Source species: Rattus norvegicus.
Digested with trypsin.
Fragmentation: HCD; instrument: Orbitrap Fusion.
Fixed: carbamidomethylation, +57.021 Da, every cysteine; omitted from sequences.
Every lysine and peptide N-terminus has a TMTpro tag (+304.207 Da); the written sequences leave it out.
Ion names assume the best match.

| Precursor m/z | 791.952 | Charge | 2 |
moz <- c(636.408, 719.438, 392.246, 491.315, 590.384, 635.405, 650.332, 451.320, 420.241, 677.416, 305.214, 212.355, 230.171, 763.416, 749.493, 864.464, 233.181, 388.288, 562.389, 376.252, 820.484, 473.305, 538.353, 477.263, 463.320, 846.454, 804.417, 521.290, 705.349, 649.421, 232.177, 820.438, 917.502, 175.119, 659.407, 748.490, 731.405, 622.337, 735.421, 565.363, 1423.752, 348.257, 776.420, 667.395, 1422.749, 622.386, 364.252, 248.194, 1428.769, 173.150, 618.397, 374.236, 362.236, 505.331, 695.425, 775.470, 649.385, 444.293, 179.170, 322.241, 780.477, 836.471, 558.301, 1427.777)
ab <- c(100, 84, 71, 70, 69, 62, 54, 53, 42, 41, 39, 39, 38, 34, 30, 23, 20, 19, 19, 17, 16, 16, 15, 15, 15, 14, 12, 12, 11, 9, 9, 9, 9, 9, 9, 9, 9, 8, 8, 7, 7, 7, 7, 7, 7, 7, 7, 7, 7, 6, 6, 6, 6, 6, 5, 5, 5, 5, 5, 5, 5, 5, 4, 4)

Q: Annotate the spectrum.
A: y1 451.32, y2 565.36, y3 622.39, y4 719.44, y5 820.48, b1 420.24, b2 521.29, b3 650.33, b4 763.42, b5 864.46, b5-18 846.45, a1 392.25, a3 622.34, a4 735.42, a5 836.47, cleaved tag 305.21

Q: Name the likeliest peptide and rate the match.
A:
1. DTEITPGNK [99%]